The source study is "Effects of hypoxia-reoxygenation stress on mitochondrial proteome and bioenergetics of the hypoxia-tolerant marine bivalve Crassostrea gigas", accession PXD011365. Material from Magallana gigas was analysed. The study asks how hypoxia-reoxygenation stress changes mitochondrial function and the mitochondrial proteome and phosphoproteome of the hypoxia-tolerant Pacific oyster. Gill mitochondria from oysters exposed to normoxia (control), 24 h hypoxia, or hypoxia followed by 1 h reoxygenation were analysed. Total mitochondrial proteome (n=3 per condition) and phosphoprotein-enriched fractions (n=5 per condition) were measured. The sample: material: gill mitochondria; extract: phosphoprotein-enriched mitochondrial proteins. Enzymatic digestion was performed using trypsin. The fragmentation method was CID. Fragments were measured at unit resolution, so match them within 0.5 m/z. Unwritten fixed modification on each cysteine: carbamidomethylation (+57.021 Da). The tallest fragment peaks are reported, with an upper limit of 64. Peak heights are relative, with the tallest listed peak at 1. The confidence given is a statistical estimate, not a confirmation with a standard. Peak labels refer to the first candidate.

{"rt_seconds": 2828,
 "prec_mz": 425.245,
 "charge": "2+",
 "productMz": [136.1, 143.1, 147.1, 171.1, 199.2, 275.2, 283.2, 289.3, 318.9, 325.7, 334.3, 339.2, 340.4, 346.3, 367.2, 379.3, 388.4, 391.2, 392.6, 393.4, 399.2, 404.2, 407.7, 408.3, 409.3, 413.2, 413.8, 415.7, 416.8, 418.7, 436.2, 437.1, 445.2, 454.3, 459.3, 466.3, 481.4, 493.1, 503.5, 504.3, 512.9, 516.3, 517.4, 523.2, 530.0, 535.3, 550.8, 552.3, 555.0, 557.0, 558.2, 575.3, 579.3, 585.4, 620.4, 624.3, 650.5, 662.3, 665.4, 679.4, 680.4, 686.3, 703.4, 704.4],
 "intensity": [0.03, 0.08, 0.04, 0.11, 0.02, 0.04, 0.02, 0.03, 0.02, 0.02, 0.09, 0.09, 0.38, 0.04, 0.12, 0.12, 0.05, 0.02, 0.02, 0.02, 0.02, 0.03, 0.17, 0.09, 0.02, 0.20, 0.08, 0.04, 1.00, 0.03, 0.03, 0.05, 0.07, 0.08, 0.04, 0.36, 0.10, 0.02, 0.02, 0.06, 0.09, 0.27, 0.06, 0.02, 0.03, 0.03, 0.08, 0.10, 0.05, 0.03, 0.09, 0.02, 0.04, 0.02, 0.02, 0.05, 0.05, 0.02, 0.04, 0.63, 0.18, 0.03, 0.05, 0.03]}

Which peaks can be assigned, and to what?
679.4: y6
340.4: y6^2
516.3: y5
680.4: y6 iso1
171.1: b2
334.3: b3
143.1: a2
517.4: y5 iso1
504.3: b5
703.4: b7
275.2: y2
346.3: y3
147.1: y1
459.3: y4
686.3: b7-NH3
136.1: immonium Y
704.4: b7 iso1
662.3: y6-NH3
575.3: b6
391.2: b4

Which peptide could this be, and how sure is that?
GLYGLAQK
Certainty: firm, 99%

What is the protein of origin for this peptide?
Uncharacterized protein (CGI_10024715, K1RFL9), residues 135 to 142.

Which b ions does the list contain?
b2, b3, b4, b5, b6 and b7.